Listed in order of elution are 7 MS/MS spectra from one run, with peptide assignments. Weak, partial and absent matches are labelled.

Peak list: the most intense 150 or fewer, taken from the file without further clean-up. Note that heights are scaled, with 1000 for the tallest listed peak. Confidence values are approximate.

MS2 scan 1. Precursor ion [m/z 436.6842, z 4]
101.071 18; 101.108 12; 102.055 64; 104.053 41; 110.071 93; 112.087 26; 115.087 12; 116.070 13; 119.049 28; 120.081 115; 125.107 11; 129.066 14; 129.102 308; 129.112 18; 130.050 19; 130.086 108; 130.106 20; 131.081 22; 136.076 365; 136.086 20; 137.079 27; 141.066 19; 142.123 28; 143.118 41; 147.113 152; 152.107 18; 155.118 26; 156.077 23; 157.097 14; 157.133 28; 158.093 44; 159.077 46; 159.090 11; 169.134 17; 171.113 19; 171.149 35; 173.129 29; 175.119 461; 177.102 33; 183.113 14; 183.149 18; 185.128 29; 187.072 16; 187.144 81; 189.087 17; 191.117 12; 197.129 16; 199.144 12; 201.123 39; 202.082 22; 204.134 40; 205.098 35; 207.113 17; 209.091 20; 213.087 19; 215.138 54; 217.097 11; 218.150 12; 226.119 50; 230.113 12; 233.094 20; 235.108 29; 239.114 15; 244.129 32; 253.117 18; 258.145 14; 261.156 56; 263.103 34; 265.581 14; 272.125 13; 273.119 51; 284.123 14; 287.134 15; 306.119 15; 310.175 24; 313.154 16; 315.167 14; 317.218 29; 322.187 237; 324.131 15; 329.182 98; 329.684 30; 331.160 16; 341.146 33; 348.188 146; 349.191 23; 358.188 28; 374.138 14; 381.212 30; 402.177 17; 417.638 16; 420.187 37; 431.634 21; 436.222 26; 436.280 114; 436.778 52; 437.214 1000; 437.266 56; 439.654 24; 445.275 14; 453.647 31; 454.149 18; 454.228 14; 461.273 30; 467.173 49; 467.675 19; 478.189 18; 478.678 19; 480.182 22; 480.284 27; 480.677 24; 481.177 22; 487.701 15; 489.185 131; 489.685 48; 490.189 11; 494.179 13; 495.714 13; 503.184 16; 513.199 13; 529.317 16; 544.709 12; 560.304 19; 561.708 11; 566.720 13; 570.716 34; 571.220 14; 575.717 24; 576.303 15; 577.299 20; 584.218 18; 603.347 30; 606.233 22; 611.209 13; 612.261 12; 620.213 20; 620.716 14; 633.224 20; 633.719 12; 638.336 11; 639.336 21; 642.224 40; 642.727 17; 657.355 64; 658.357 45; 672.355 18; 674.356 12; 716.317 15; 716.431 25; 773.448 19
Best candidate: GEHTEAEGGVYDISNK and a calcium ion in place of two protons (+37.947 Da), position not fixed by the fragments
Probability: 0.90
Neutral mass: 1742.708 Da
Labelled peaks: K immonium 101.108 | E immonium 102.055 | H immonium 110.071 | y1-18 129.102 | y1-17 130.086 | y2^2 131.081 | Y immonium 136.076 | Y immonium iso1 137.079 | y1 147.113 | a2 159.077 | b2 187.072 | y2-17 244.129 | y2 261.156 | b3-18 306.119 | int ISN 315.167 | b3 324.131 | y3-17 331.160 | y3 348.188 | y3 iso1 349.191 | b9^2 453.647 | b9^2 iso1 454.149 | y4 461.273 | b10-18^2 494.179 | b10^2 503.184 | y5 576.303 | b12-18^2 633.224 | b12^2 642.224 | b12^2 iso1 642.727

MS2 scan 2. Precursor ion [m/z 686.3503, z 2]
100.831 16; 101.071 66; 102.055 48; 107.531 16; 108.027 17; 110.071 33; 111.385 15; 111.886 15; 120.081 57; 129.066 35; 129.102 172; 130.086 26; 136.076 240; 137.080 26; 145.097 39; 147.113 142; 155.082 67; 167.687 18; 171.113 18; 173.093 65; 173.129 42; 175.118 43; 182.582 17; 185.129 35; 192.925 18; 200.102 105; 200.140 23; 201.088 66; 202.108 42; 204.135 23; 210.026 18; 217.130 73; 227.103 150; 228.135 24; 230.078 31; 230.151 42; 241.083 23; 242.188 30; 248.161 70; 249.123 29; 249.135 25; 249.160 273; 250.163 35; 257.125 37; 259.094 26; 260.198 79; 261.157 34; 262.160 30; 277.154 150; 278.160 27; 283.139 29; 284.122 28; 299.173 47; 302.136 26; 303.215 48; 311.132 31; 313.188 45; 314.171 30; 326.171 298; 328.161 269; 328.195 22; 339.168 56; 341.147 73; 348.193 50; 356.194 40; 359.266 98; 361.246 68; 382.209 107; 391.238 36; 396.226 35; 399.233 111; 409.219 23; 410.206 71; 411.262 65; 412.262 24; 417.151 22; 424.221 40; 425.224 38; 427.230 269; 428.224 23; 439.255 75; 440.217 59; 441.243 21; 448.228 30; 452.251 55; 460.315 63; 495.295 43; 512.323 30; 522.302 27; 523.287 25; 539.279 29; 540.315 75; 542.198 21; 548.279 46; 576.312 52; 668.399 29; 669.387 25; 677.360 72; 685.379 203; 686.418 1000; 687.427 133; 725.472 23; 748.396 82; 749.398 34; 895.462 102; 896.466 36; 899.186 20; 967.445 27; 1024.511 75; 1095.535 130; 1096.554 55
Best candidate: not identified
Neutral mass: 1370.686 Da

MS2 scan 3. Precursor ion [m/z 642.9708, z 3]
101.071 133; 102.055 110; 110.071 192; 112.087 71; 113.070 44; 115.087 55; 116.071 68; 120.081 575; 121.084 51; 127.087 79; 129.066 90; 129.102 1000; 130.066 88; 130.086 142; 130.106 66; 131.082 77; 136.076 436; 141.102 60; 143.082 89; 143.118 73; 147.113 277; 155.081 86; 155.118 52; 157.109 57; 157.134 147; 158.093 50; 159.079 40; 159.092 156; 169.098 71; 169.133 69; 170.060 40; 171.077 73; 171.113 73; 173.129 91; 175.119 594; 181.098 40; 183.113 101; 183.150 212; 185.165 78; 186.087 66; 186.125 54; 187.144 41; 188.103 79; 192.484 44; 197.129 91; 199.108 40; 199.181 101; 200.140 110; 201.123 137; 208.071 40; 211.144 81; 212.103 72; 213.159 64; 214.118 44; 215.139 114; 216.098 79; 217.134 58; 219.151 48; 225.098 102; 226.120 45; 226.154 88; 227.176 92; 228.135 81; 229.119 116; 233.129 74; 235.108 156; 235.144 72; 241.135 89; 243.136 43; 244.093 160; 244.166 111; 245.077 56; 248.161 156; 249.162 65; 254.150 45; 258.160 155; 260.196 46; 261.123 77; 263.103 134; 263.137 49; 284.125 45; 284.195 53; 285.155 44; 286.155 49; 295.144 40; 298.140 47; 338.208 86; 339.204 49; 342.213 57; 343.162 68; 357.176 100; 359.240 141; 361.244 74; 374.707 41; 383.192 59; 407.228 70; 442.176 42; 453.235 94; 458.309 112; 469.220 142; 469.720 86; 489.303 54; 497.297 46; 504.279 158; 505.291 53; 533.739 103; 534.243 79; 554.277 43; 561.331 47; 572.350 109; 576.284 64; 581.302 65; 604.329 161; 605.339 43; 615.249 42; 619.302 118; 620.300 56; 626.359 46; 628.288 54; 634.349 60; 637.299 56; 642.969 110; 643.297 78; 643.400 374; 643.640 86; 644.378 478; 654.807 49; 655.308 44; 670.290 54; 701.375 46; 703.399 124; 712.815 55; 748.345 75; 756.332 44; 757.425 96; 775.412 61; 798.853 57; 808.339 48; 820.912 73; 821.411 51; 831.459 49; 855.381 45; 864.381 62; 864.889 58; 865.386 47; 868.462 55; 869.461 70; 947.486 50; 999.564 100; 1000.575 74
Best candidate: AKLEQTLDELEDSLER, carrying a calcium ion in place of two protons (+37.947 Da) at an undetermined site
Probability: 0.40
Neutral mass: 1925.891 Da
Labelled peaks: Q immonium 101.071 | E immonium 102.055 | R-17 immonium 112.087 | y1-18 157.109 | y1-17 158.093 | y1 175.119 | b2-17 183.113 | b2 200.140 | y2-18 286.155 | b8^2 469.220 | b8^2 iso1 469.720 | y4 504.279 | b9^2 533.739 | b9^2 iso1 534.243 | y5 619.302 | y5 iso1 620.300 | prec-17^3 637.299 | prec^3 642.969 | b11^2 654.807 | b11^2 iso1 655.308 | y6 748.345 | y14-18^2 855.381 | y14^2 864.381 | y14^2 iso1 864.889 | y14^2 iso2 865.386

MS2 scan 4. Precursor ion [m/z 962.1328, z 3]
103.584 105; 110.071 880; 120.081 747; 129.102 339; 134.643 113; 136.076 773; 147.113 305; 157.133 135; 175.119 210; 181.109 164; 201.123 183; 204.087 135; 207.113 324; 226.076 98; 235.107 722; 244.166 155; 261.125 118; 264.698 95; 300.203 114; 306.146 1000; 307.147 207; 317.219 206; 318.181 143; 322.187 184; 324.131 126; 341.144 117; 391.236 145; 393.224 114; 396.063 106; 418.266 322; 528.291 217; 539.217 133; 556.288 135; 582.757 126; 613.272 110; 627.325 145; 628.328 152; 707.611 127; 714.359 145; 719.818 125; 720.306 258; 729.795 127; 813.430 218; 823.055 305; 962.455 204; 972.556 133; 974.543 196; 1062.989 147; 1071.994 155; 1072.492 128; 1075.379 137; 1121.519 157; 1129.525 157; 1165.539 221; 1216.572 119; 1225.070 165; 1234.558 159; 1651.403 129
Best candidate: YAAIHADAPEFVDMSVEQEILVTGIK plus a potassium ion in place of a proton (+37.956 Da), site not determined
Probability: 0.40
Neutral mass: 2883.377 Da
Labelled peaks: H immonium 110.071 | F immonium 120.081 | y1-18 129.102 | Y immonium 136.076 | y1 147.113 | y4-17^2 201.123 | a2 207.113 | b2 235.107 | b3 306.146 | b3 iso1 307.147 | y3 317.219 | int AIH 322.187 | int AAIH 393.224 | y4 418.266 | a5 528.291 | b10^2 539.217 | b5 556.288 | b6 627.325 | y20^2 1129.525 | b22-18^2 1225.070

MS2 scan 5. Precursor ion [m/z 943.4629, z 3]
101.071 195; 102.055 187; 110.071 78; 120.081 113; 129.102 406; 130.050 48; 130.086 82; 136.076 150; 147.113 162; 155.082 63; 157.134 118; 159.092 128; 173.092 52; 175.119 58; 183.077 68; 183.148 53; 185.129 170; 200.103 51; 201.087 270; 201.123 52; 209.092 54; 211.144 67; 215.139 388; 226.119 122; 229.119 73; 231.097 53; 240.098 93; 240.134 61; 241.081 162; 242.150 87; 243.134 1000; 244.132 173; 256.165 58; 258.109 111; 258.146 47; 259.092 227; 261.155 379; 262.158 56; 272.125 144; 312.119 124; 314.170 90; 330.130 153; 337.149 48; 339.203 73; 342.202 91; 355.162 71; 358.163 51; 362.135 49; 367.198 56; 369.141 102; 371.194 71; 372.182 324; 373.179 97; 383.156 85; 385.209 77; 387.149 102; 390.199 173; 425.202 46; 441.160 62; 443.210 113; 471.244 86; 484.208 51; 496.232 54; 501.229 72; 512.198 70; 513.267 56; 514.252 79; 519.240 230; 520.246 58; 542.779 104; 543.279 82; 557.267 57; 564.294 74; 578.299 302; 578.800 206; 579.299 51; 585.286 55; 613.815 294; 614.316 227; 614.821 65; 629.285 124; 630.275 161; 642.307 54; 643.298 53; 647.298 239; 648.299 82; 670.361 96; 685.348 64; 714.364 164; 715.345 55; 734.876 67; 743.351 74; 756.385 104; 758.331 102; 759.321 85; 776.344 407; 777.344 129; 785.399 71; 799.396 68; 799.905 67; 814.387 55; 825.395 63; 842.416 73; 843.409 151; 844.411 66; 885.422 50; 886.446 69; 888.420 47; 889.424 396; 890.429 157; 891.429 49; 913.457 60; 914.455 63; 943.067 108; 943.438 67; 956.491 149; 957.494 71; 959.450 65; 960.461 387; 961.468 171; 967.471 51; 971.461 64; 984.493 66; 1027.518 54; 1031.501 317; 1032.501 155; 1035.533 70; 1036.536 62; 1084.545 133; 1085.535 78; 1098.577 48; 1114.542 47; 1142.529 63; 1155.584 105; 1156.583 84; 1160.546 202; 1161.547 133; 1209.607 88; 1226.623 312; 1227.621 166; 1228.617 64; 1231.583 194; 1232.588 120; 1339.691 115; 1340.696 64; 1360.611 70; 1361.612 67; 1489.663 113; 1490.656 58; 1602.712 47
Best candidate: unidentified
Neutral mass: 2827.367 Da

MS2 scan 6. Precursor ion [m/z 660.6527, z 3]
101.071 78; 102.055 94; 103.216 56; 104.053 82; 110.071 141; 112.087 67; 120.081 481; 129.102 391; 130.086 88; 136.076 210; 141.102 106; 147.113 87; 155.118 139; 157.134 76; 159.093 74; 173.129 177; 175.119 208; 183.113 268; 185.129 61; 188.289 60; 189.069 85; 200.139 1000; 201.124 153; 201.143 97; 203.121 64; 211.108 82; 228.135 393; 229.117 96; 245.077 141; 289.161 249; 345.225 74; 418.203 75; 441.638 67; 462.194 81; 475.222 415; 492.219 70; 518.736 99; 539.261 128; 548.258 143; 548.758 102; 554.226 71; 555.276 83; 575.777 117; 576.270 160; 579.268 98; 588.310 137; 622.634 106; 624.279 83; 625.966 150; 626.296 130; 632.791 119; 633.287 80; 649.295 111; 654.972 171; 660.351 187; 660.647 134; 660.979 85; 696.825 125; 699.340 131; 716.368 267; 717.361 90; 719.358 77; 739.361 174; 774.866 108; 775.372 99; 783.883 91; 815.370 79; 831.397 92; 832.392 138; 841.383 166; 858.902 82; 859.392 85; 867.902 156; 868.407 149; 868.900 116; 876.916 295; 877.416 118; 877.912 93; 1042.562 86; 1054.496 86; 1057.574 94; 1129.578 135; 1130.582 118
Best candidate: NLADEVKDLLDQIGEGGR + a potassium ion in place of a proton (+37.956 Da) (site open)
Probability: 0.90
Neutral mass: 1978.936 Da
Labelled peaks: Q immonium 101.071 | E immonium 102.055 | R-17 immonium 112.087 | int LA-28 157.134 | y1 175.119 | int LA 185.129 | a2 200.139 | int EV-28 201.124 | a2 iso1 201.143 | b2-17 211.108 | b2 228.135 | int EV 229.117 | int DE 245.077 | y3 289.161 | y4 418.203 | b8^2 462.194 | y5 475.222 | b9^2 518.736 | y6 588.310 | y17^3 622.634 | b11-17^2 624.279 | b11^2 632.791 | b11^2 iso1 633.287 | prec-17^3 654.972 | b12^2 696.825 | y7-17 699.340 | y7 716.368 | y13^2 719.358 | y14-18^2 774.866 | y14-18^2 iso1 775.372 | y14^2 783.883 | y8 831.397 | y15-18^2 832.392 | y15^2 841.383 | y16-18^2 867.902 | y16-18^2 iso1 868.407 | y16^2 876.916 | y16^2 iso1 877.416 | y16^2 iso2 877.912 | y10 1057.574

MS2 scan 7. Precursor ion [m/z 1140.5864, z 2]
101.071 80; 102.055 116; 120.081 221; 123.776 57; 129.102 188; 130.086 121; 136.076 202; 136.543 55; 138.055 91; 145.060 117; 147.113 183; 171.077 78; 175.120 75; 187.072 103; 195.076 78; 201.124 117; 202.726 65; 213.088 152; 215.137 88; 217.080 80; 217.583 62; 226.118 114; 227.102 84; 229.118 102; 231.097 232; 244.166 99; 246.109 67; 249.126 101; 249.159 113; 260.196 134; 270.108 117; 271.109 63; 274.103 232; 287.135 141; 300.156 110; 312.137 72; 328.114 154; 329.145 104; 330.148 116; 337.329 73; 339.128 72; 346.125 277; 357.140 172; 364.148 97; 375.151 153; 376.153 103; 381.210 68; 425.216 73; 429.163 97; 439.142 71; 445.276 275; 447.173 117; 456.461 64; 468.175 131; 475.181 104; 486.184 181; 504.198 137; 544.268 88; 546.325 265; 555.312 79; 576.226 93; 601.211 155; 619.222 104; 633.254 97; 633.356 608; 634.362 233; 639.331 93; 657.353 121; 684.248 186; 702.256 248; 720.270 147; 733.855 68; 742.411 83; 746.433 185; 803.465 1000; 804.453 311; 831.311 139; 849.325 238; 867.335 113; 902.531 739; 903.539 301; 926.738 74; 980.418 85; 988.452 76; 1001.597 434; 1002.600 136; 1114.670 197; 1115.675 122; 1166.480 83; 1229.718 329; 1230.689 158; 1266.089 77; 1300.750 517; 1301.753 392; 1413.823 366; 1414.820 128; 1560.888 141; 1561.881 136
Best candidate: unidentified
Neutral mass: 2279.158 Da

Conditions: The proteins were cleaved with trypsin. Mass spectrometer: Q Exactive Plus. Fragmentation method: HCD.